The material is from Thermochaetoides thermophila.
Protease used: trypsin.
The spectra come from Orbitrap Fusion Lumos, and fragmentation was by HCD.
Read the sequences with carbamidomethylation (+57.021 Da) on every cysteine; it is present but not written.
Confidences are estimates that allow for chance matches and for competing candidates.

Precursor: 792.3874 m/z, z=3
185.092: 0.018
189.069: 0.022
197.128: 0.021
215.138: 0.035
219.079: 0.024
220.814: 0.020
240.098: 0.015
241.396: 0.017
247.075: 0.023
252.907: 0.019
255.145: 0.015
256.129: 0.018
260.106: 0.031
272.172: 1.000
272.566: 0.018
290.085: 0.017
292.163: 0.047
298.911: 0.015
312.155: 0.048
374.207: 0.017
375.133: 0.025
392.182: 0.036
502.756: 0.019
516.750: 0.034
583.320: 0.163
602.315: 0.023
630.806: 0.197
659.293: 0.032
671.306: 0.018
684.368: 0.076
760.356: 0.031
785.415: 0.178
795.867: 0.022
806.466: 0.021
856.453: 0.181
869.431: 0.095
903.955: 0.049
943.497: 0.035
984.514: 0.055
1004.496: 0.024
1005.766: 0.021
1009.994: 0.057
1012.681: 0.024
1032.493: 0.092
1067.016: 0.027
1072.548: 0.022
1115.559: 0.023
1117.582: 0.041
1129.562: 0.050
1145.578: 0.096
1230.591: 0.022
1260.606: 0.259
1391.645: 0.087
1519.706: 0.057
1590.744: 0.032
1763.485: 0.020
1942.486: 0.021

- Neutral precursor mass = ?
  With 1.00728 as the proton mass, (m/z − 1.00728) × 3 = 2374.140 Da.

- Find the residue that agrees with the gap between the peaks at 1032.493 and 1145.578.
  The step is 113.085; leucine or isoleucine (L/I) has residue mass 113.084 and matches it.

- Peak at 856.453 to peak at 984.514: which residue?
  The distance between the peaks is 128.061, which fits the residue mass of glutamine (Q), 128.059.

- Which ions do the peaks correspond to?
  272.172 -> y2, 583.320 -> y5, 292.163 -> y5²⁺, 684.368 -> y6, 785.415 -> y7, 856.453 -> y8, 984.514 -> y9, 1115.559 -> y10, 189.069 -> b2, 375.133 -> b4, 659.293 -> b6, 869.431 -> b8, 1032.493 -> b9, 516.750 -> b9²⁺, 1145.578 -> b10, 1260.606 -> b11, 630.806 -> b11²⁺, 1391.645 -> b12, 1519.706 -> b13, 760.356 -> b13²⁺, 1590.744 -> b14, 795.867 -> b14²⁺, 255.145 -> y2-NH3, 1004.496 -> a9, 1117.582 -> a10, 197.128 -> internal PV, 219.079 -> internal DM-CO, 247.075 -> internal DM, 260.106 -> internal MQ, 312.155 -> internal PVD, 374.207 -> internal PIY, 392.182 -> internal YLD, 602.315 -> internal PIYLD

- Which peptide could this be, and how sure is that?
  MGEGQRPIYLDMQATTPVDPR
Confidence in the match: 99%
Not ruled out: none